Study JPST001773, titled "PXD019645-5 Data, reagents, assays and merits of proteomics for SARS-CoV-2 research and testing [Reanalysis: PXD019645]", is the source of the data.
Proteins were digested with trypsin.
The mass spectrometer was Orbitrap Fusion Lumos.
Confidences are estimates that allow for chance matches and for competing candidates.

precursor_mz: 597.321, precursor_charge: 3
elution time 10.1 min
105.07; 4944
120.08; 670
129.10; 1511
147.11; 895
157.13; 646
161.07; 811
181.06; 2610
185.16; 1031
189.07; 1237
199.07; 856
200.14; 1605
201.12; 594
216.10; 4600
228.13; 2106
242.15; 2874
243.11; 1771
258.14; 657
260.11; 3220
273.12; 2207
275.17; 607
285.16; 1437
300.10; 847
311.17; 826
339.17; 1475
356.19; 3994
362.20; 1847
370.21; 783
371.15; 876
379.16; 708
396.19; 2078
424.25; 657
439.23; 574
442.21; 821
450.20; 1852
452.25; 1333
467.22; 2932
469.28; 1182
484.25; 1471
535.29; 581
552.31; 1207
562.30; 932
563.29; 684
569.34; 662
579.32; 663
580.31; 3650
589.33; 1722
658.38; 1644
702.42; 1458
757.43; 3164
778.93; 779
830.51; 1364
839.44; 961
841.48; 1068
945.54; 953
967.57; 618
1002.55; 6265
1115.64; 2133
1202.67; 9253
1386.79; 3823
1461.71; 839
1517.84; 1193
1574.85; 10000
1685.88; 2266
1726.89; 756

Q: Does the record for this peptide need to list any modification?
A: No, none.

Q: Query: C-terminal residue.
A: Residue: lysine (K).

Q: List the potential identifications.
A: SQGMALSLGDKINLSQK, 99%

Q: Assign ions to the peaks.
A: 147.11 y1, 275.17 y2, 362.20 y3, 589.33 y5, 702.42 y6, 830.51 y7, 945.54 y8, 1002.55 y9, 1115.64 y10, 1202.67 y11, 658.38 y12²⁺, 1386.79 y13, 1517.84 y14, 1574.85 y15, 216.10 b2, 273.12 b3, 129.10 y1-H2O, 258.14 y2-NH3, 778.93 y15-H2O²⁺, 1685.88 y16-NH3, 199.07 b2-NH3, 161.07 GM-CO internal, 189.07 GM internal, 200.14 IN-CO internal, 201.12 LS internal, 228.13 IN internal, 260.11 GMA internal